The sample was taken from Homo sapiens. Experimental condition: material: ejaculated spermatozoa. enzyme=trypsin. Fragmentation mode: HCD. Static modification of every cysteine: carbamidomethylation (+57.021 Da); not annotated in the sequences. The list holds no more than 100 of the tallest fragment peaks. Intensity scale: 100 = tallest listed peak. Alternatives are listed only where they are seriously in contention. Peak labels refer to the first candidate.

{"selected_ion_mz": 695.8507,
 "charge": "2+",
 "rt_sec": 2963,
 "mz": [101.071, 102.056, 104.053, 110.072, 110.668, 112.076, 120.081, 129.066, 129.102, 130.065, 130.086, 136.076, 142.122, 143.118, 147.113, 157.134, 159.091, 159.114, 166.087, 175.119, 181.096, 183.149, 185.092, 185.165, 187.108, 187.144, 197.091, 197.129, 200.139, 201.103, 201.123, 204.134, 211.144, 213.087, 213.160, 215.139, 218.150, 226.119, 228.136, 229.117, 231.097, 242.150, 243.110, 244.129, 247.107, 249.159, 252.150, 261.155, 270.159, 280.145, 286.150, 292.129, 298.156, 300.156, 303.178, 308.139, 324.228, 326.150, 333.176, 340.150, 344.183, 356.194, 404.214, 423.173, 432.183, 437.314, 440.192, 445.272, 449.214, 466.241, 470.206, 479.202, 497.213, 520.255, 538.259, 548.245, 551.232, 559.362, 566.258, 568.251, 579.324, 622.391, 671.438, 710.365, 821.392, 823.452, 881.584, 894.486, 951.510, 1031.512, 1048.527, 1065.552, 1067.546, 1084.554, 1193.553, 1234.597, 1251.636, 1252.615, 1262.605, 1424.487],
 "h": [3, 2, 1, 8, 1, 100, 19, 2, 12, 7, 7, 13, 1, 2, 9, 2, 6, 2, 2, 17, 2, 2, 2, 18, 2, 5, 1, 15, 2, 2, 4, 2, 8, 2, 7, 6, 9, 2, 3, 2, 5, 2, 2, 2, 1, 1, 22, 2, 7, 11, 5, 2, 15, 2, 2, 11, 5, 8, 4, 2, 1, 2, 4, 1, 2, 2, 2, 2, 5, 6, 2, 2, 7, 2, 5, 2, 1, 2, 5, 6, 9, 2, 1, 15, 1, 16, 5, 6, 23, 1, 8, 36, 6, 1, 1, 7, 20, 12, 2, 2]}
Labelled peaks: y1+ (175.119), y2+ (303.178), y3+ (466.241), y4+ (579.324), y5+ (710.365), y6+ (823.452), y7+ (894.486), y8+ (951.510), y9+ (1065.552), y10+ (1251.636), b2+ (326.150), b3+ (440.192), b4+ (497.213), b5+ (568.251), y2-NH3+ (286.150), y3-NH3+ (449.214), y9-NH3+ (1048.527), y10-NH3+ (1234.597), b2-H2O+ (308.139), b4-H2O+ (479.202), a1+ (112.076), a2+ (298.156), int. GA (129.066), int. GAL (242.150), int. NGA (243.110), int. YQ (292.129), int. NGAL (356.194), imm. Q (101.071), imm. M (104.053), imm. Y (136.076), imm. W (159.091)
First choice: (ac)-PWNGALMLYQR [confident, 99%]
Precursor mass error: +0.4 ppm | Matched intensity: 55% | Bonds covered: 10 of 10 | Protein: Receptor expression-enhancing protein 6 (REEP6, Q96HR9) | Species: Homo sapiens